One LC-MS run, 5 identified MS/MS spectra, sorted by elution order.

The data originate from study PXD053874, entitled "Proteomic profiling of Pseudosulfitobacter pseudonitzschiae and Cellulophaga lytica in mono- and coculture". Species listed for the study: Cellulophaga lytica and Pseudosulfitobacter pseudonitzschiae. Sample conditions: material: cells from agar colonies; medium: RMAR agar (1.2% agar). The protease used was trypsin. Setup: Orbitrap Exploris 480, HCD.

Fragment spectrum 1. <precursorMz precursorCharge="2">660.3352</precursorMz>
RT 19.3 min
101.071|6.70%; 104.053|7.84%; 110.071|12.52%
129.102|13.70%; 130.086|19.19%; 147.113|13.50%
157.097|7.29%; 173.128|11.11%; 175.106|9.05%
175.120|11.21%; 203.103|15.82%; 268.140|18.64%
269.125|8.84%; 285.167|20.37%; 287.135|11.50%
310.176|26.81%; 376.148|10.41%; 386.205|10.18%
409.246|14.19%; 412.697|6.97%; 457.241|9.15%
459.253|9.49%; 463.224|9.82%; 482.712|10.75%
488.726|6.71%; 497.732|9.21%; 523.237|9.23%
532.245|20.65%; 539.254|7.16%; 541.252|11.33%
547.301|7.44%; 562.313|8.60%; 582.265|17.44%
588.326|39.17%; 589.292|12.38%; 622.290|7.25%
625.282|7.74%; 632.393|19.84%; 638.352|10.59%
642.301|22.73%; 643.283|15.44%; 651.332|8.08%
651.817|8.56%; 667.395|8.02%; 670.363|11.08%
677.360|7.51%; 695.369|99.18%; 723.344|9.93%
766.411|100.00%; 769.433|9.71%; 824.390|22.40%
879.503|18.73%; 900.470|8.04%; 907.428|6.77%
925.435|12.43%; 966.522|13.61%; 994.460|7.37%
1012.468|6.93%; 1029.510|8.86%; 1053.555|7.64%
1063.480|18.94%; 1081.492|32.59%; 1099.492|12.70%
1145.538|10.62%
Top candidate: AAMEMVQEVRR, 90%
Assigned peaks:
101.071|6.70% "immonium Q"; 104.053|7.84% "immonium M"; 110.071|12.52% "none"
129.102|13.70% "none"; 130.086|19.19% "none"; 147.113|13.50% "none"
157.097|7.29% "none"; 173.128|11.11% "none"; 175.106|9.05% "none"
175.120|11.21% "y1"; 203.103|15.82% "none"; 268.140|18.64% "none"
269.125|8.84% "none"; 285.167|20.37% "none"; 287.135|11.50% "none"
310.176|26.81% "none"; 376.148|10.41% "none"; 386.205|10.18% "none"
409.246|14.19% "none"; 412.697|6.97% "none"; 457.241|9.15% "none"
459.253|9.49% "y7(2+)"; 463.224|9.82% "none"; 482.712|10.75% "none"
488.726|6.71% "none"; 497.732|9.21% "none"; 523.237|9.23% "none"
532.245|20.65% "none"; 539.254|7.16% "none"; 541.252|11.33% "none"
547.301|7.44% "none"; 562.313|8.60% "none"; 582.265|17.44% "none"
588.326|39.17% "none"; 589.292|12.38% "y9(2+)"; 622.290|7.25% "none"
625.282|7.74% "none"; 632.393|19.84% "none"; 638.352|10.59% "none"
642.301|22.73% "none"; 643.283|15.44% "none"; 651.332|8.08% "prec-H2O(2+)"
651.817|8.56% "prec-NH3(2+)"; 667.395|8.02% "none"; 670.363|11.08% "y5-NH3"
677.360|7.51% "none"; 695.369|99.18% "none"; 723.344|9.93% "none"
766.411|100.00% "none"; 769.433|9.71% "y6-NH3"; 824.390|22.40% "none"
879.503|18.73% "none"; 900.470|8.04% "y7-NH3"; 907.428|6.77% "none"
925.435|12.43% "none"; 966.522|13.61% "none"; 994.460|7.37% "none"
1012.468|6.93% "none"; 1029.510|8.86% "y8-NH3"; 1053.555|7.64% "none"
1063.480|18.94% "none"; 1081.492|32.59% "none"; 1099.492|12.70% "none"
1145.538|10.62% "b10"

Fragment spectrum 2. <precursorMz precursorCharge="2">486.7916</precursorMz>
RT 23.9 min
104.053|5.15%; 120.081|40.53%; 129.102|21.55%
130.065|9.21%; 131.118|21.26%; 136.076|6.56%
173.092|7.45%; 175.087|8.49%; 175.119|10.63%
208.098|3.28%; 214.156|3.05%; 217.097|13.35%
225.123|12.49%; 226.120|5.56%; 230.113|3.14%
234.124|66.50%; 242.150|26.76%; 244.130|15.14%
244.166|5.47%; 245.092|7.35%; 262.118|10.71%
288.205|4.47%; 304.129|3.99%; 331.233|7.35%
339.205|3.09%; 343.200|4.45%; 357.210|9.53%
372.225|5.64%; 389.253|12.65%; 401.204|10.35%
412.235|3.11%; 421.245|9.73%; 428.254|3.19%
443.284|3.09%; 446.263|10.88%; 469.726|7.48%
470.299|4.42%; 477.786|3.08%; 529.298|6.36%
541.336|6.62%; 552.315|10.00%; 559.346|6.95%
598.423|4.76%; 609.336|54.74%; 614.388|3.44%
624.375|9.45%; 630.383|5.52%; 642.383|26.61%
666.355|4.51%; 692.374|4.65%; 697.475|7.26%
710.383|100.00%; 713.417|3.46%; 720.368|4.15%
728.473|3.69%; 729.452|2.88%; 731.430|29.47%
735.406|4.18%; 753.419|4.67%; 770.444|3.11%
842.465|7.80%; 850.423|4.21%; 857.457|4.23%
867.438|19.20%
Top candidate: IQTAIDKLA, 99%
Assigned peaks:
104.053|5.15% "none"; 120.081|40.53% "none"; 129.102|21.55% "none"
130.065|9.21% "none"; 131.118|21.26% "none"; 136.076|6.56% "none"
173.092|7.45% "none"; 175.087|8.49% "none"; 175.119|10.63% "none"
208.098|3.28% "none"; 214.156|3.05% "a2"; 217.097|13.35% "none"
225.123|12.49% "b2-NH3"; 226.120|5.56% "none"; 230.113|3.14% "none"
234.124|66.50% "none"; 242.150|26.76% "b2"; 244.130|15.14% "none"
244.166|5.47% "none"; 245.092|7.35% "none"; 262.118|10.71% "none"
288.205|4.47% "none"; 304.129|3.99% "none"; 331.233|7.35% "y3"
339.205|3.09% "none"; 343.200|4.45% "b3"; 357.210|9.53% "y7-H2O(2+)"
372.225|5.64% "none"; 389.253|12.65% "none"; 401.204|10.35% "TAID internal"
412.235|3.11% "none"; 421.245|9.73% "y8-H2O(2+)"; 428.254|3.19% "y4-H2O"
443.284|3.09% "none"; 446.263|10.88% "y4"; 469.726|7.48% "none"
470.299|4.42% "IDKL internal"; 477.786|3.08% "prec-H2O(2+)"; 529.298|6.36% "none"
541.336|6.62% "y5-H2O"; 552.315|10.00% "none"; 559.346|6.95% "y5"
598.423|4.76% "none"; 609.336|54.74% "none"; 614.388|3.44% "none"
624.375|9.45% "none"; 630.383|5.52% "y6"; 642.383|26.61% "none"
666.355|4.51% "none"; 692.374|4.65% "none"; 697.475|7.26% "none"
710.383|100.00% "none"; 713.417|3.46% "y7-H2O"; 720.368|4.15% "none"
728.473|3.69% "none"; 729.452|2.88% "none"; 731.430|29.47% "y7"
735.406|4.18% "none"; 753.419|4.67% "b7-NH3"; 770.444|3.11% "b7"
842.465|7.80% "y8-NH3"; 850.423|4.21% "none"; 857.457|4.23% "none"
867.438|19.20% "none"
Likely interfering peptide: NFTGYTIR [z=2] - y1 175.119, b2 262.118, y2 288.205, y3 389.253, y4 552.315, y5 609.336, y6 710.383, y7 857.457

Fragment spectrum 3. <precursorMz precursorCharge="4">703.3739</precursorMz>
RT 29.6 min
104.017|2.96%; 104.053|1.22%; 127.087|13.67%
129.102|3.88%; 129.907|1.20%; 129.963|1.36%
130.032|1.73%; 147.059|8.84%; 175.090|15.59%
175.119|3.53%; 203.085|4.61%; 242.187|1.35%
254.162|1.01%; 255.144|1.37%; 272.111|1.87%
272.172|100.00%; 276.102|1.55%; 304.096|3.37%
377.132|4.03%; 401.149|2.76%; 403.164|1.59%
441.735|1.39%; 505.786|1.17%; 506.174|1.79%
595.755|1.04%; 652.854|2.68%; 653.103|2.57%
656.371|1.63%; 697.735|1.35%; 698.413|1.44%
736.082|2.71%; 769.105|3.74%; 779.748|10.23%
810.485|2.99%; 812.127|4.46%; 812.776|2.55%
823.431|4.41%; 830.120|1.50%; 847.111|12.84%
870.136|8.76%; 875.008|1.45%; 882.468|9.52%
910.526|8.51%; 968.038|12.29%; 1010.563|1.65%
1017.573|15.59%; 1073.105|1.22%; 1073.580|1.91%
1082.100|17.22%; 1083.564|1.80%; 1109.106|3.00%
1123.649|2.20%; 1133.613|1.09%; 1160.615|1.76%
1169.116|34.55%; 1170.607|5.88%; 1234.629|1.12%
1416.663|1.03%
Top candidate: AMC[+71.0371]EVDAENRLILKPEGLLTRDPR, 90%
Assigned peaks:
104.017|2.96% "none"; 104.053|1.22% "immonium M"; 127.087|13.67% "none"
129.102|3.88% "none"; 129.907|1.20% "none"; 129.963|1.36% "none"
130.032|1.73% "none"; 147.059|8.84% "none"; 175.090|15.59% "a2"
175.119|3.53% "y1"; 203.085|4.61% "b2"; 242.187|1.35% "LK internal"
254.162|1.01% "y2-H2O"; 255.144|1.37% "y2-NH3"; 272.111|1.87% "none"
272.172|100.00% "y2"; 276.102|1.55% "C[+71.0371]E-CO internal"; 304.096|3.37% "C[+71.0371]E internal"
377.132|4.03% "b3"; 401.149|2.76% "none"; 403.164|1.59% "C[+71.0371]EV internal"
441.735|1.39% "none"; 505.786|1.17% "none"; 506.174|1.79% "b4"
595.755|1.04% "b10(2+)"; 652.854|2.68% "y22(4+)"; 653.103|2.57% "y22(4+) isotope"
656.371|1.63% "none"; 697.735|1.35% "y18(3+)"; 698.413|1.44% "none"
736.082|2.71% "y19(3+)"; 769.105|3.74% "y20(3+)"; 779.748|10.23% "none"
810.485|2.99% "none"; 812.127|4.46% "y21(3+)"; 812.776|2.55% "none"
823.431|4.41% "none"; 830.120|1.50% "none"; 847.111|12.84% "b22(3+)"
870.136|8.76% "y22(3+)"; 875.008|1.45% "none"; 882.468|9.52% "none"
910.526|8.51% "none"; 968.038|12.29% "none"; 1010.563|1.65% "none"
1017.573|15.59% "none"; 1073.105|1.22% "none"; 1073.580|1.91% "none"
1082.100|17.22% "none"; 1083.564|1.80% "none"; 1109.106|3.00% "none"
1123.649|2.20% "none"; 1133.613|1.09% "none"; 1160.615|1.76% "none"
1169.116|34.55% "none"; 1170.607|5.88% "none"; 1234.629|1.12% "none"
1416.663|1.03% "b12"

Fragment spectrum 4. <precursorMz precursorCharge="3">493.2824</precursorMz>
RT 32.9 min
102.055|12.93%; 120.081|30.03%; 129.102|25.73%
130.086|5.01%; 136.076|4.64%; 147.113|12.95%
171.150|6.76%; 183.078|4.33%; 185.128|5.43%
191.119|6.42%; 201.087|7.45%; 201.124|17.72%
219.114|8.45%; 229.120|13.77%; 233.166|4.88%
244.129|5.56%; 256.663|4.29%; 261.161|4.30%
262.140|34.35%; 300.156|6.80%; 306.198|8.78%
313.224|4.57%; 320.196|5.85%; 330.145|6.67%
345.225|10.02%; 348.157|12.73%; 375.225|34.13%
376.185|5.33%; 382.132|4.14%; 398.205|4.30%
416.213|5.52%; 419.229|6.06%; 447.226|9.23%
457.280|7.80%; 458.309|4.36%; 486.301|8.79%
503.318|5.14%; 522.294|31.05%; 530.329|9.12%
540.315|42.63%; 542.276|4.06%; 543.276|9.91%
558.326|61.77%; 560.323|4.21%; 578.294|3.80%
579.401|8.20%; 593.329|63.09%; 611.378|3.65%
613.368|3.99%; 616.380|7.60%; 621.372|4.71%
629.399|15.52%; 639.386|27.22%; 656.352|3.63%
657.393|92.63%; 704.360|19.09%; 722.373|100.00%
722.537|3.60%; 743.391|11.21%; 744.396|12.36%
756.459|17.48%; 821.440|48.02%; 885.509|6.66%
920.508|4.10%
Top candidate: KLASGTVVEAFLDK, 99%
Assigned peaks:
102.055|12.93% "immonium E"; 120.081|30.03% "immonium F"; 129.102|25.73% "y1-H2O"
130.086|5.01% "y1-NH3"; 136.076|4.64% "none"; 147.113|12.95% "y1"
171.150|6.76% "none"; 183.078|4.33% "EA-H2O internal"; 185.128|5.43% "LA internal"
191.119|6.42% "AF-CO internal"; 201.087|7.45% "EA internal"; 201.124|17.72% "TV internal"
219.114|8.45% "AF internal"; 229.120|13.77% "VE internal"; 233.166|4.88% "FL-CO internal"
244.129|5.56% "y2-H2O"; 256.663|4.29% "none"; 261.161|4.30% "FL internal"
262.140|34.35% "y2"; 300.156|6.80% "VEA internal"; 306.198|8.78% "none"
313.224|4.57% "b3"; 320.196|5.85% "b7-H2O(2+)"; 330.145|6.67% "EAF-H2O internal"
345.225|10.02% "none"; 348.157|12.73% "EAF internal"; 375.225|34.13% "y3"
376.185|5.33% "FLD internal"; 382.132|4.14% "none"; 398.205|4.30% "none"
416.213|5.52% "none"; 419.229|6.06% "none"; 447.226|9.23% "VEAF internal"
457.280|7.80% "b5"; 458.309|4.36% "none"; 486.301|8.79% "none"
503.318|5.14% "none"; 522.294|31.05% "y4"; 530.329|9.12% "a6"
540.315|42.63% "b6-H2O"; 542.276|4.06% "none"; 543.276|9.91% "none"
558.326|61.77% "b6"; 560.323|4.21% "none"; 578.294|3.80% "none"
579.401|8.20% "none"; 593.329|63.09% "y5"; 611.378|3.65% "none"
613.368|3.99% "none"; 616.380|7.60% "none"; 621.372|4.71% "none"
629.399|15.52% "a7"; 639.386|27.22% "b7-H2O"; 656.352|3.63% "none"
657.393|92.63% "b7"; 704.360|19.09% "y6-H2O"; 722.373|100.00% "y6"
722.537|3.60% "none"; 743.391|11.21% "none"; 744.396|12.36% "none"
756.459|17.48% "b8"; 821.440|48.02% "y7"; 885.509|6.66% "b9"
920.508|4.10% "y8"

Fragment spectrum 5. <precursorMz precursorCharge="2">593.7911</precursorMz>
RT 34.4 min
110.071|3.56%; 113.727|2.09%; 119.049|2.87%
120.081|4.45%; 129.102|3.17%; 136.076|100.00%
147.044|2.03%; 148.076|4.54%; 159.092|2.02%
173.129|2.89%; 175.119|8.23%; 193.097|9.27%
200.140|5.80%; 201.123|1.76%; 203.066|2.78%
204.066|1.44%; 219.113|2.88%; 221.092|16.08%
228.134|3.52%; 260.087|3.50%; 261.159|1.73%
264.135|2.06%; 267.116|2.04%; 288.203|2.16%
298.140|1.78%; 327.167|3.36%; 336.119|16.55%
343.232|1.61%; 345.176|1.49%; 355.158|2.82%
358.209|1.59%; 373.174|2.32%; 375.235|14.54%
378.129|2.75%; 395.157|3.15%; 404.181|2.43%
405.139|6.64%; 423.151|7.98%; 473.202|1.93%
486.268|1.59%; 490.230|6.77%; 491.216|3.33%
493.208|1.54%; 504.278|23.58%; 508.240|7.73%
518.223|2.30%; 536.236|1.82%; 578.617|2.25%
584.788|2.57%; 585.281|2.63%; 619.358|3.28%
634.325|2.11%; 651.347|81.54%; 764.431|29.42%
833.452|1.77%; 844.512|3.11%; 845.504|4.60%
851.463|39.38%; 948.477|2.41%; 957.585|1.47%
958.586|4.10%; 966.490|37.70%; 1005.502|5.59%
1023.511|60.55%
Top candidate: YGDSLFESLR, 99%
Assigned peaks:
110.071|3.56% "none"; 113.727|2.09% "none"; 119.049|2.87% "none"
120.081|4.45% "immonium F"; 129.102|3.17% "none"; 136.076|100.00% "immonium Y"
147.044|2.03% "none"; 148.076|4.54% "none"; 159.092|2.02% "none"
173.129|2.89% "SL-CO internal"; 175.119|8.23% "y1"; 193.097|9.27% "a2"
200.140|5.80% "none"; 201.123|1.76% "SL internal"; 203.066|2.78% "DS internal"
204.066|1.44% "none"; 219.113|2.88% "none"; 221.092|16.08% "b2"
228.134|3.52% "none"; 260.087|3.50% "GDS internal"; 261.159|1.73% "LF internal"
264.135|2.06% "none"; 267.116|2.04% "none"; 288.203|2.16% "y2"
298.140|1.78% "none"; 327.167|3.36% "none"; 336.119|16.55% "b3"
343.232|1.61% "none"; 345.176|1.49% "none"; 355.158|2.82% "none"
358.209|1.59% "y3-NH3"; 373.174|2.32% "GDSL internal"; 375.235|14.54% "y3"
378.129|2.75% "none"; 395.157|3.15% "a4"; 404.181|2.43% "none"
405.139|6.64% "b4-H2O"; 423.151|7.98% "b4"; 473.202|1.93% "none"
486.268|1.59% "y4-H2O"; 490.230|6.77% "none"; 491.216|3.33% "none"
493.208|1.54% "none"; 504.278|23.58% "y4"; 508.240|7.73% "a5"
518.223|2.30% "b5-H2O"; 536.236|1.82% "b5"; 578.617|2.25% "none"
584.788|2.57% "prec-H2O(2+)"; 585.281|2.63% "prec-NH3(2+)"; 619.358|3.28% "none"
634.325|2.11% "y5-NH3"; 651.347|81.54% "y5"; 764.431|29.42% "y6"
833.452|1.77% "y7-H2O"; 844.512|3.11% "none"; 845.504|4.60% "none"
851.463|39.38% "y7"; 948.477|2.41% "y8-H2O"; 957.585|1.47% "none"
958.586|4.10% "none"; 966.490|37.70% "y8"; 1005.502|5.59% "y9-H2O"
1023.511|60.55% "y9"